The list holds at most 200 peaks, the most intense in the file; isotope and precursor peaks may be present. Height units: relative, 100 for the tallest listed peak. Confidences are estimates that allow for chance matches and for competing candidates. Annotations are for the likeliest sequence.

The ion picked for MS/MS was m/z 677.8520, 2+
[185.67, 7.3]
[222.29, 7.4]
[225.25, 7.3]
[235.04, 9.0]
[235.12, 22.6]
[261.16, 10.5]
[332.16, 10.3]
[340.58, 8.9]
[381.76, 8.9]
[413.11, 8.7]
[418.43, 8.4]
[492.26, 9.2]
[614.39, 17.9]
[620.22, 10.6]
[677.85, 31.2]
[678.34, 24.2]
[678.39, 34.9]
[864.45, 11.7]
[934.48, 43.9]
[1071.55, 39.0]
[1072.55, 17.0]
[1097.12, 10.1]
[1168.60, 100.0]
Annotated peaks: 235.12 int(PH) | 261.16 y2+ | 492.26 b5+ | 677.85 prec++ | 864.45 b9+ | 934.48 y9+ | 1071.55 y10+ | 1072.55 y10+ iso1 | 1168.60 y11+
Peptide: VSPHASTAITENK
Certainty: confident, 99%
Mods: none | Formula: C57H95N17O21 | Error: +0.4 ppm | Bond coverage: 6 of 12 | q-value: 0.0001 | Order not shown by the fragments: V1-S2, S6-I9, T10-E11, N12-K13

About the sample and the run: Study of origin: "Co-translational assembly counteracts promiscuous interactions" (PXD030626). Sample origin: Saccharomyces cerevisiae. The sample: material: affinity pull-down eluate. The digesting enzyme was trypsin. MS/MS acquired on Orbitrap Fusion Lumos. Fragment peaks have been charge-reduced to 1+ wherever their charge could be determined.